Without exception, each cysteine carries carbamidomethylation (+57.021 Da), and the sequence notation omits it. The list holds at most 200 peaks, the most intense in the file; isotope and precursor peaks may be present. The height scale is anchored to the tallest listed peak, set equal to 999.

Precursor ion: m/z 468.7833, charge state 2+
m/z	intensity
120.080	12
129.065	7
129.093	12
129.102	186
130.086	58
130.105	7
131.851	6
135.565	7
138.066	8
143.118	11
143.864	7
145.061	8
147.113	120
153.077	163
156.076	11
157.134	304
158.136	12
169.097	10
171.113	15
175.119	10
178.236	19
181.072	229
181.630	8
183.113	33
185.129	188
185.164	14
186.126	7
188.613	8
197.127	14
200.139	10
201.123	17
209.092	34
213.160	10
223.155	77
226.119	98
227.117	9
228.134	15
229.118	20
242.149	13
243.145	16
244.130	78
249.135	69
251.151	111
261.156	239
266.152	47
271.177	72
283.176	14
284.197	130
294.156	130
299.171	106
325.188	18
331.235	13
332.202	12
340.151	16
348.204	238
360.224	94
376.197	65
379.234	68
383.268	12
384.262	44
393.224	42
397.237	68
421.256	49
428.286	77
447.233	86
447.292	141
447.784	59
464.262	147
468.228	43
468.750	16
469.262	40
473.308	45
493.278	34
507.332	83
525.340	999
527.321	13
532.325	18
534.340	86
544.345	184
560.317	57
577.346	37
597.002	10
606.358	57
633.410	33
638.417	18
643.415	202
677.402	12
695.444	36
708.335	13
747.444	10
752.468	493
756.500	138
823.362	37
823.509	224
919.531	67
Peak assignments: y1 +K = 147.113 | y2 +N = 261.156 | y3 +V = 360.224 | y4 +L = 473.308 | y5 +A = 544.345 | y6 +V = 643.415 | y7 +L = 756.500 | b1 +(carb)-H = 181.072 | b2 +L = 294.156 | b3 +V = 393.224 | b4 +A = 464.262 | b5 +L = 577.346 | y1-H2O = 129.102 | y1-NH3 = 130.086 | y2-H2O = 243.145 | y2-NH3 = 244.130 | y5-NH3 = 527.321 | a1 = 153.077 | internal-LVA = 284.197 | internal-VALV = 383.268 | y1-H2O iso1 = 130.105
Match: (carb)-HLVALVNK 90%
Chemical formula: C42H73N13O11
Calculated mass: 935.5553 Da
Precursor error: -3.4 ppm
Matched intensity: 32%
Backbone bonds with an ion: 7 of 7
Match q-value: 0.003
Stretches of unproven order: none

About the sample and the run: Species in the dataset: Spodoptera frugiperda and Trichoplusia ni. Sample details: strain: High Five; material: cells; extract: tryptic peptides, high pH reversed-phase prefractionated; method: MaxQuant Andromeda peak list, HCD FTMS. Enzyme: trypsin. Where isotope peaks gave a fragment's charge, it was converted to its singly charged m/z.